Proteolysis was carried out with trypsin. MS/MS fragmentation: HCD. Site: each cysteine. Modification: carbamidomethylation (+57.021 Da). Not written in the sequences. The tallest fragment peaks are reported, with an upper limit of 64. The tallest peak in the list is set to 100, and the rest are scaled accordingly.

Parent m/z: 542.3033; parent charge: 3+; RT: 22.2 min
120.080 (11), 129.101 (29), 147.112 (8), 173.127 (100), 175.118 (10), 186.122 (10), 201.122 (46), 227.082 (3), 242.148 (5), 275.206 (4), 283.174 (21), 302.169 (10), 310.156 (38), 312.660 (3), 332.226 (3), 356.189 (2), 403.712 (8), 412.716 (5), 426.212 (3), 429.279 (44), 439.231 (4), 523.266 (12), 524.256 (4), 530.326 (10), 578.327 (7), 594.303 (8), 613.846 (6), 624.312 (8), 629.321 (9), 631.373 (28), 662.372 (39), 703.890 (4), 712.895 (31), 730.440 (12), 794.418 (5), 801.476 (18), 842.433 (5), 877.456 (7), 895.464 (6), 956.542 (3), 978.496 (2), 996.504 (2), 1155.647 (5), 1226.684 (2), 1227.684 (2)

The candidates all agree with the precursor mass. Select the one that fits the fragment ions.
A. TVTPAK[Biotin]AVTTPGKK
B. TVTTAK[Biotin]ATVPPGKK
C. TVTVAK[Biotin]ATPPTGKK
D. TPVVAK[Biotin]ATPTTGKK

A, TVTPAK[Biotin]AVTTPGKK. Matched b and y ions per candidate: 18 for A, 8 for B, 8 for C and 4 for D.

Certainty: fairly confident, 90%
Matched peaks: a2+ 173.127, b2+ 201.122, y4+ 429.279, y11++ 662.372, y12++ 712.895, y1-H2O+ 129.101, y6+ 631.373, int. PGK 283.174, y8+ 801.476, int. PAK[Biotin] 523.266, y7+ 730.440, y5+ 530.326, int. GK 186.122, b3+ 302.169, y1+ 147.112, int. PAK[Biotin]A 594.303, int. TPAK[Biotin] 624.312, b6-H2O++ 403.712, y9++ 578.327, b7-H2O+ 877.456, b7+ 895.464, y10++ 613.846, int. PAK[Biotin]AVT 794.418, b6++ 412.716, y9+ 1155.647, y2+ 275.206, b7-H2O++ 439.231, y12-H2O++ 703.890, y3+ 332.226, int. AK[Biotin] 426.212, y10+ iso1 1227.684, y10+ 1226.684